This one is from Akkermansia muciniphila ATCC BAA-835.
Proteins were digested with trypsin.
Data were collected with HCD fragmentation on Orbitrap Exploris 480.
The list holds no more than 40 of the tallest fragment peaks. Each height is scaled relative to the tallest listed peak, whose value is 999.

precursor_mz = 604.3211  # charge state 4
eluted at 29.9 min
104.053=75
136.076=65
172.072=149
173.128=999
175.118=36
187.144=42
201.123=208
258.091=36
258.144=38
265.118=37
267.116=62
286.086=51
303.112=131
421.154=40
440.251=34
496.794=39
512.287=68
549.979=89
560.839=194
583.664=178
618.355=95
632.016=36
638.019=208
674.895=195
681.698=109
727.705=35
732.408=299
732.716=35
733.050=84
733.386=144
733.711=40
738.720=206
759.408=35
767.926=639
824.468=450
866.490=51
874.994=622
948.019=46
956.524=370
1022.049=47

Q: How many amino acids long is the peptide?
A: 22 residues long.

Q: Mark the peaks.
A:
mz,ion
175.118,y1
440.251,y8^2
496.794,y9^2
560.839,y10^2
618.355,y11^2
674.895,y12^2
732.408,y13^2
767.926,y14^2
512.287,y14^3
824.468,y15^2
549.979,y15^3
874.994,y16^2
583.664,y16^3
956.524,y17^2
638.019,y17^3
1022.049,y18^2
681.698,y18^3
738.720,y20^3
201.123,b2
258.144,b3
759.408,y14-NH3^2
948.019,y17-NH3^2
173.128,a2
172.072,int GN
265.118,int YT
303.112,int GNM
104.053,M immonium
136.076,Y immonium

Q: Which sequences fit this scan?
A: SLGNMYTLADLDKLGHRPSAVR, firm

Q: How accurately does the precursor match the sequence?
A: The error is +0.7 ppm, given a calculated m/z of 604.3207.